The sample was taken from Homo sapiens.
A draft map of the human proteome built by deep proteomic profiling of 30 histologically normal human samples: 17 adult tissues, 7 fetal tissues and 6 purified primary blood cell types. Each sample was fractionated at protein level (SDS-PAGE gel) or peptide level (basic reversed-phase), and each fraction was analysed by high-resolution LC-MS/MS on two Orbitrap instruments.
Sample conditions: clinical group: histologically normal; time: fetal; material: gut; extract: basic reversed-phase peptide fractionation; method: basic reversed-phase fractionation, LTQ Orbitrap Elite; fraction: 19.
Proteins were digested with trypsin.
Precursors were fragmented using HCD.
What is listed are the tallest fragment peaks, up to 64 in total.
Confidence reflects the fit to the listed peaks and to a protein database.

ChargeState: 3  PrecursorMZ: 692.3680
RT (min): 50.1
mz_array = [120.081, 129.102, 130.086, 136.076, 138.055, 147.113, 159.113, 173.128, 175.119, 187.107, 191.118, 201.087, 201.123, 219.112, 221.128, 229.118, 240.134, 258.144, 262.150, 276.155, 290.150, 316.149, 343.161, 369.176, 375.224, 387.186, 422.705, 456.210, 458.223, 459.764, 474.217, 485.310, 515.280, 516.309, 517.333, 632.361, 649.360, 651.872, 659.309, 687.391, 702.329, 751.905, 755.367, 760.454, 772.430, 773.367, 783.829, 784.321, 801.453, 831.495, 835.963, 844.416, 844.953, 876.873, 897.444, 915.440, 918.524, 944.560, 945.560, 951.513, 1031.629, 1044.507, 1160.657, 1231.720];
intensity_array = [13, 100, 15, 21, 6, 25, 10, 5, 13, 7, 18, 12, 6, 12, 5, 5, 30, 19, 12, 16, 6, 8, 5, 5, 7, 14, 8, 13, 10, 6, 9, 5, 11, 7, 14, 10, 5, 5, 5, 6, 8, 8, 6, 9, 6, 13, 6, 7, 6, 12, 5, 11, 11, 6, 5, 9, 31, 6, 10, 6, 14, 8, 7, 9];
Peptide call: [Acetyl]-SEKSVEAAAELSAKDLKEK
How sure: 99%
Also possible: nothing close
Modified residues: acetylation on the N-terminus
Chemical formula: C88H151N23O34
Monoisotopic mass: 2074.0794 Da
Source protein: Parathymosin (PTMS, P20962)
Residues: 2-20
Assigned peaks: 129.10: y1-H2O, 130.09: y1-NH3, 147.11: y1, 159.11: int SV-CO, 173.13: int LS-CO, 187.11: int SV, 201.09: int EA, 201.12: int LS, 229.12: int VE, 258.14: y2-H2O, 276.16: y2, 316.15: int SVE, 343.16: int EAAA, 369.18: b3-H2O, 387.19: b3, 422.71: b8 2+, 456.21: b4-H2O, 458.22: b9 2+, 459.76: y8 2+, 474.22: b4, 485.31: int KDLK, 516.31: y9 2+, 517.33: y4, 632.36: y5, 651.87: y12 2+, 687.39: y13 2+, 702.33: b6, 751.91: y14 2+, 760.45: y6, 773.37: b7, 831.50: y7, 844.95: y16 2+, 915.44: b9, 918.52: y8, 1160.66: y10